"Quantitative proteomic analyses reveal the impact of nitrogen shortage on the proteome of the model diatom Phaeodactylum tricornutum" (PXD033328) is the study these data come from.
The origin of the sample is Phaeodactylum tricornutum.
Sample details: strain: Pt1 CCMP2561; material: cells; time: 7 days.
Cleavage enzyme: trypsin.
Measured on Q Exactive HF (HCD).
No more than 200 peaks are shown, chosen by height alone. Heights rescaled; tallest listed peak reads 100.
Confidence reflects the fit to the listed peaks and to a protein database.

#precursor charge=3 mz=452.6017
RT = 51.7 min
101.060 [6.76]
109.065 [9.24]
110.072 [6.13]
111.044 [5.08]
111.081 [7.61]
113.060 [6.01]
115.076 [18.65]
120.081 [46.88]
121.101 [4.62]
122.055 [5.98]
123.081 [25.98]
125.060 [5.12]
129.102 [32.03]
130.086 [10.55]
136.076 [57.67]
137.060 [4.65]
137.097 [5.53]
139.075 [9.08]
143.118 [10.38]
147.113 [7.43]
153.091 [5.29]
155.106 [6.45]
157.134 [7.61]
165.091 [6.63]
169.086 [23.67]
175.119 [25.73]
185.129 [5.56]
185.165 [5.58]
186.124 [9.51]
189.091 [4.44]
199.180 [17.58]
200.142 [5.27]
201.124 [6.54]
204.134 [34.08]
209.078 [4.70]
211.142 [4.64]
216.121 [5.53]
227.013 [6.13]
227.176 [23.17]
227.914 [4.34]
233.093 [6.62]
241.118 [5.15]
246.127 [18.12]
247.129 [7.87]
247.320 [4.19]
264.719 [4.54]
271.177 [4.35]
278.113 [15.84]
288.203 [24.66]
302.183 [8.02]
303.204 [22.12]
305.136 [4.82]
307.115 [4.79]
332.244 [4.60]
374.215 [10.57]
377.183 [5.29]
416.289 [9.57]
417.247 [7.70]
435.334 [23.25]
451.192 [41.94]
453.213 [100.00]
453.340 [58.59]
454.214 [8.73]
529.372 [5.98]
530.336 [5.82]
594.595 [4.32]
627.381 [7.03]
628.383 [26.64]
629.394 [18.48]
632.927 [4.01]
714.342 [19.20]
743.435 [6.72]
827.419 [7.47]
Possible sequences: {"KNGVEADLILVGK": "very strong"}
PTMs: none
Elemental formula: C60H106N16O19
Matched intensity: 16%
Bond coverage: 6 of 12
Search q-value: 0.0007
Protein match: ATP synthase gamma chain, chloroplastic (ATPC, Q41075)
Residues: 165-177
Protein's organism: Phaeodactylum tricornutum
Order not fixed by the main ion series: K1-D7
Assignments: [(129.102, "y1-H2O"), (130.086, "y1-NH3"), (147.113, "y1"), (186.124, "y2-H2O"), (204.134, "y2"), (303.204, "y3"), (416.289, "y4"), (529.372, "y5"), (714.342, "b7"), (827.419, "b8")]